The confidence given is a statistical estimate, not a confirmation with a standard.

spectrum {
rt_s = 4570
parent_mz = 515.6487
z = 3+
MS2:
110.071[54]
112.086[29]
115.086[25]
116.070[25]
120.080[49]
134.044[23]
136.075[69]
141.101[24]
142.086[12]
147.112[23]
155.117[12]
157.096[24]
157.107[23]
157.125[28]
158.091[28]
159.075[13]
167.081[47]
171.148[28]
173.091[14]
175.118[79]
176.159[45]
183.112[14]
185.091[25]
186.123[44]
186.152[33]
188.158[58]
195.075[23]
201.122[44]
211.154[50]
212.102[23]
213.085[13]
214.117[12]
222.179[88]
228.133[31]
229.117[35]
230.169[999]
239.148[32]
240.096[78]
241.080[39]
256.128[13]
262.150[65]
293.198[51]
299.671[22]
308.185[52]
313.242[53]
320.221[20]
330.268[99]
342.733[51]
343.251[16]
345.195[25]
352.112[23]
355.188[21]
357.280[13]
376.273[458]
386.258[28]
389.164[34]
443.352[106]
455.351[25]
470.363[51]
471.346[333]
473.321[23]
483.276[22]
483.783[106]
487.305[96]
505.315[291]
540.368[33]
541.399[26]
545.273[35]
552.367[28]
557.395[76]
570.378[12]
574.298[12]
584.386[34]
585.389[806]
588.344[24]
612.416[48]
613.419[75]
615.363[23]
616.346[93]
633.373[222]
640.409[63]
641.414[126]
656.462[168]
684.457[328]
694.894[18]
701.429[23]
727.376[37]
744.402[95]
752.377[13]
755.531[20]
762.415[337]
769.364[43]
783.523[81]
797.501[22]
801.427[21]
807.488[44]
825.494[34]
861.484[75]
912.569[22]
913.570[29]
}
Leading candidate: K[+229.1629]LNVVEQEK[+229.1629]
Match confidence: 0.95
Molecular formula: C63[13C]8H123N15[15N]2O20
Theoretical neutral mass: 1543.9339 Da
Precursor error: -6.2 ppm
Share of listed intensity explained: 67%
Assignments:
mz,ion
186.123,internal-NV-CO
201.122,internal-VE-CO
214.117,internal-NV
228.133,internal-LN
229.117,internal-VE
230.169,tag ion
293.198,b3 2+
308.185,y3-H2O 2+
330.268,a1
342.733,b4 2+
376.273,y1
443.352,a2
471.346,b2
487.305,y2-H2O
505.315,y2
557.395,a3
585.389,b3
615.363,y3-H2O
616.346,y3-NH3
633.373,y3
656.462,a4
684.457,b4
744.402,y4-H2O
755.531,a5
762.415,y4
783.523,b5
861.484,y5
912.569,b6

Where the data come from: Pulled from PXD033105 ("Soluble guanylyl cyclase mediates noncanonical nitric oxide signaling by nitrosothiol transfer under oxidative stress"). Species in the dataset: Mus musculus and Rattus norvegicus. Digestion of the proteins employed trypsin. The spectra were recorded on Q Exactive HF.